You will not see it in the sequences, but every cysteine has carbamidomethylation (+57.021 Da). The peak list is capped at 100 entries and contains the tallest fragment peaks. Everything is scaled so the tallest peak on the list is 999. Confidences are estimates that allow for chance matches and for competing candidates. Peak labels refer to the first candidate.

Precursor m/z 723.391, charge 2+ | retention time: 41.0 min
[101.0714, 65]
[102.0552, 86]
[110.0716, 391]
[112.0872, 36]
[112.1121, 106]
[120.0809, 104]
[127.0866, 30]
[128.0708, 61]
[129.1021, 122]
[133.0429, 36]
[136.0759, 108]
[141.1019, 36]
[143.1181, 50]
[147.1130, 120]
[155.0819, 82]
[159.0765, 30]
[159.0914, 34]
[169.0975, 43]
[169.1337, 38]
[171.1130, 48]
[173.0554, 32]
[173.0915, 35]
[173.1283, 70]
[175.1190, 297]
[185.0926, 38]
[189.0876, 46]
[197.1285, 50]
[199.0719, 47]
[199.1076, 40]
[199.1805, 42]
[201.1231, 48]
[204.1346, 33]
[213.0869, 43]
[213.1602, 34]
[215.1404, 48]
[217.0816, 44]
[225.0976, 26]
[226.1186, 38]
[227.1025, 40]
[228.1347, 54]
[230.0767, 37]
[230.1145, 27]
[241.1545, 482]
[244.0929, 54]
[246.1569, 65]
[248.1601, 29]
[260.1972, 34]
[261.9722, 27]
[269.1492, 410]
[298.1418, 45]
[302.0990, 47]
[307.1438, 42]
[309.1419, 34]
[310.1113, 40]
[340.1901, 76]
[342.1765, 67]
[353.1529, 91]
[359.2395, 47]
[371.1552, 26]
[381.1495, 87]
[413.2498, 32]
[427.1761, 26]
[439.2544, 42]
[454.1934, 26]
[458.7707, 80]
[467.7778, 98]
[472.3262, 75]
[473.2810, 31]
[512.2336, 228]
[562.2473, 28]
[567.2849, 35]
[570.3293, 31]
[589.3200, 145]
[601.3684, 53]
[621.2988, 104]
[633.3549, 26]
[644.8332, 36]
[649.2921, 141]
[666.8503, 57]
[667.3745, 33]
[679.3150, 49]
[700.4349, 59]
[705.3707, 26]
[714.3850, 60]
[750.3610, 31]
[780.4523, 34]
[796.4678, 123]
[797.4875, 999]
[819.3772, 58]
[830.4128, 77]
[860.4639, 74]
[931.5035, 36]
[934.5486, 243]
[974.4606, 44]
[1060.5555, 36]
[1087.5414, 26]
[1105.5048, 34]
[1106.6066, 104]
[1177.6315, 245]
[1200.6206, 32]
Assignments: 102.06 = imm(E); 110.07 = imm(H); 112.09 = imm(R-NH3); 112.11 = a1; 169.13 = int PV-CO; 173.06 = int GD; 175.12 = y1; 197.13 = int PV; 241.15 = a2; 244.09 = int AGD; 246.16 = y2; 269.15 = b2; 340.19 = b3; 359.24 = y3; 381.15 = int AGDH; 439.25 = int PVEL; 458.77 = y8-H2O++; 467.78 = y8++; 472.33 = y4; 512.23 = b5; 589.32 = y11++; 601.37 = y5; 621.30 = a6; 644.83 = y12-H2O++; 649.29 = b6; 700.43 = y6; 714.39 = parent-H2O++; 780.45 = y7-NH3; 797.49 = y7; 934.55 = y8; 974.46 = b9; 1087.54 = b10; 1106.61 = y10; 1177.63 = y11; 1200.62 = b11
Possible peptides:
#1 [Delta:H(2)C(2)]-LEAGDHPVELLAR [65%]
Observed mass: 1444.767 Da

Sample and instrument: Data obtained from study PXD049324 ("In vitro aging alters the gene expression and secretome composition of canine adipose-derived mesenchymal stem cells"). The analysed material came from Canis lupus familiaris. Conditions of this sample: strain: adipose-derived mesenchymal stem cells; material: secretome (conditioned culture medium); health: healthy donor; medium: serum-free DMEM low glucose, 48 h; extract: TCA/deoxycholate protein precipitation, trypsin digest. Proteins were digested with trypsin. Instrument of acquisition: Q Exactive Plus.